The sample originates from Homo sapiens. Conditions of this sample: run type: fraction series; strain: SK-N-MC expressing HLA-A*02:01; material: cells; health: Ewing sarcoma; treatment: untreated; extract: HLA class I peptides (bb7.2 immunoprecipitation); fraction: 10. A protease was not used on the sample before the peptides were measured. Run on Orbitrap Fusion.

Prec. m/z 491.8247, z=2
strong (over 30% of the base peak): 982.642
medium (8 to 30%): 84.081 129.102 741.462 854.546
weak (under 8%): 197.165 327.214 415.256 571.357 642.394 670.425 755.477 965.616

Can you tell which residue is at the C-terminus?
Residue: valine (V).

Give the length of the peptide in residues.
Length: 9 residues.

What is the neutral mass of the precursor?
Neutral mass: 981.635 Da; formula: (m/z − 1.00728) × 2.

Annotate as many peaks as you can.
415.256 is y4, 571.357 is y5 +R, 670.425 is y6 +V, 741.462 is y7 +A, 854.546 is y8 +L, 982.642 is parent, 327.214 is internal-AVR, 84.081 is imm. K-NH3

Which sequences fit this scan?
{"KLAVRPLSV": "99%"}